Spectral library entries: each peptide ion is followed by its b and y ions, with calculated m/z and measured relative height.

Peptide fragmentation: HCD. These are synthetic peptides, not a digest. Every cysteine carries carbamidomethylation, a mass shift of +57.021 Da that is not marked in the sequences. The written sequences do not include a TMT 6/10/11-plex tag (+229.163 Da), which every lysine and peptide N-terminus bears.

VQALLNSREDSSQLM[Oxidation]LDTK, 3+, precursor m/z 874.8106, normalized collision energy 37
329.239[6298] b1,
376.276[5898] y1,
457.297[6098] b2,
477.323[9999] y2,
528.334[6201] b3,
556.343[500] b8^2+,
592.350[2400] y3,
620.864[200] b9^2+,
641.418[5898] b4,
678.378[1700] b10^2+,
705.434[1500] y4,
754.502[3100] b5,
765.410[500] b12^2+,
829.439[1000] b13^2+,
852.470[200] y5,
868.545[1700] b6,
885.981[300] b14^2+,
955.577[800] b7,
959.499[200] b15^2+,
1355.748[400] b10,
1754.879[300] y13

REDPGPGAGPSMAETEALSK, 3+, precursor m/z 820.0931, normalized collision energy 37
315.674[2700] b3^2+,
364.200[100] b4^2+,
376.276[2199] y1,
386.271[600] b1,
392.711[200] b5^2+,
441.238[200] b6^2+,
463.308[5497] y2,
469.748[500] b7^2+,
505.267[500] b8^2+,
515.314[300] b2,
533.778[1000] b9^2+,
576.392[3200] y3,
582.304[600] b10^2+,
625.820[2400] b11^2+,
630.341[9999] b3,
647.429[3601] y4,
691.340[1800] b12^2+,
696.866[100] y11^2+,
725.376[100] y12^2+,
726.859[1300] b13^2+,
776.472[1899] y5,
784.415[500] b5,
791.380[1600] b14^2+,
837.932[700] y15^2+,
841.904[600] b15^2+,
866.443[100] y16^2+,
877.519[2199] y6,
906.425[1100] b16^2+,
914.969[900] y17^2+,
938.489[300] b7,
941.944[700] b17^2+,
998.486[100] b18^2+,
1006.562[1200] y7,
1009.526[400] b8,
1066.548[500] b9,
1077.599[1000] y8,
1208.639[300] y9,
1250.633[200] b11,
1295.671[200] y10,
1392.724[200] y11,
1449.746[200] y12,
1452.710[100] b13

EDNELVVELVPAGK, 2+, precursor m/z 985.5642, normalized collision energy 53
359.213[4399] b1,
376.276[900] y1,
433.297[1500] y2,
474.240[9999] b2,
504.334[800] y3,
588.283[4499] b3,
601.387[1500] y4,
717.325[8798] b4,
830.409[3501] b5,
929.478[1200] b6,
1028.546[200] b7

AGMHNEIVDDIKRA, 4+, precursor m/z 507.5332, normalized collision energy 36
301.207[500] b1,
313.668[3701] b4^2+,
358.229[3000] b2,
358.753[4699] y4^2+,
370.689[4899] b5^2+,
386.906[300] y8^3+,
416.266[4099] y5^2+,
435.210[5400] b6^2+,
473.780[1800] y6^2+,
489.269[9999] b3,
491.753[1100] b7^2+,
513.621[700] y11^3+,
523.314[4899] y7^2+,
579.856[5800] y8^2+,
626.328[1100] b4,
644.377[3999] y9^2+,
656.314[500] b10^2+,
701.399[5698] y10^2+,
1045.620[400] y7

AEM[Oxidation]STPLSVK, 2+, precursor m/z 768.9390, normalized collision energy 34
301.207[5297] b1,
376.276[8798] y1,
430.250[7001] b2,
475.344[3401] y2,
562.376[5297] y3,
577.285[500] b3,
664.317[600] b4,
675.460[1000] y4,
765.365[800] b5,
772.513[9999] y5,
873.561[2300] y6,
960.593[1600] y7,
975.502[300] b7,
1062.534[200] b8,
1161.602[200] b9

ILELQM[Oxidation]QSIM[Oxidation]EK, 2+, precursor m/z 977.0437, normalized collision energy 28
343.254[9999] b1,
376.276[6249] y1,
456.338[6249] b2,
505.318[2500] y2,
585.381[9999] b3,
652.354[3750] y3,
698.465[6249] b4,
826.524[5000] b5,
852.470[2500] y5,
973.559[1250] b6,
980.528[2500] y6

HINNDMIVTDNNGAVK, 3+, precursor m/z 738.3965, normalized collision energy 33
297.682[300] b3^2+,
354.703[300] b4^2+,
367.229[500] b1,
376.276[3798] y1,
412.217[9999] b5^2+,
475.344[3200] y2,
477.737[3501] b6^2+,
480.313[400] b2,
534.279[1100] b7^2+,
546.381[1100] y3,
583.813[200] b8^2+,
594.356[300] b3,
603.403[2400] y4,
634.337[200] b9^2+,
708.399[300] b4,
748.872[200] b11^2+,
823.426[1700] b5,
831.489[700] y6,
834.404[200] b13^2+,
946.516[800] y7,
954.466[2500] b6,
1047.563[1000] y8,
1067.551[1800] b7,
1146.632[500] y9,
1166.619[700] b8

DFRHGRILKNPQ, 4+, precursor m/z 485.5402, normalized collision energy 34
147.076[400] y1,
244.129[1100] y2,
324.687[400] b3^2+,
345.197[5497] b1,
431.265[100] y9^3+,
492.266[100] b2,
527.996[200] b9^3+,
532.321[9999] y11^3+,
566.011[100] b10^3+,
577.864[300] y8^2+,
598.361[100] b11^3+,
646.393[900] y9^2+

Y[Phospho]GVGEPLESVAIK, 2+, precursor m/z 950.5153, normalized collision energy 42
376.276[9999] y1,
473.200[4799] b1,
489.360[3798] y2,
530.221[4699] b2,
560.397[4599] y3,
629.290[3501] b3,
659.465[800] y4,
686.311[3100] b4,
746.497[1600] y5,
815.354[6498] b5,
875.540[500] y6,
1025.491[700] b7,
1085.677[1000] y8,
1154.533[400] b8